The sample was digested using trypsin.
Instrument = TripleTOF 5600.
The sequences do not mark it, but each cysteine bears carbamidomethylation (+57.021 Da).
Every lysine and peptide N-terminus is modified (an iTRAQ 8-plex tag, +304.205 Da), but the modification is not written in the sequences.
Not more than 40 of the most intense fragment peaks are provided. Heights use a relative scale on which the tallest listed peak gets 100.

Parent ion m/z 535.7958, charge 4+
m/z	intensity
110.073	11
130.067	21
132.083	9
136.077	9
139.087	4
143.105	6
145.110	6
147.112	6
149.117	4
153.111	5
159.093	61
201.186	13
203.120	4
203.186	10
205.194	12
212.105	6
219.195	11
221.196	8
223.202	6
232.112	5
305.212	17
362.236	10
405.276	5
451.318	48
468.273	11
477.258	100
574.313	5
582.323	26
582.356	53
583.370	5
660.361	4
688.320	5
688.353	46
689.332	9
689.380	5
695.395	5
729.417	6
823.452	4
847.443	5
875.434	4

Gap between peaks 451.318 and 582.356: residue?
Observed difference: 131.038. Matching residue: methionine (M). Residue mass: 131.040.

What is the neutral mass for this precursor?
2139.154 Da, from (m/z − 1.00728) × 4.

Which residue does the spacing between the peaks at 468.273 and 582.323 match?
Delta = 114.050; match: asparagine (N) (residue mass 114.043).

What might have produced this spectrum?
YNLQVLEAEGHMK
Estimated confidence: 99%

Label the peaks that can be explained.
{"582.356": "y2", "451.318": "y1", "582.323": "b2", "305.212": "intact tag", "468.273": "b1", "110.073": "Imm-H", "136.077": "Imm-Y", "695.395": "b3", "823.452": "b4"}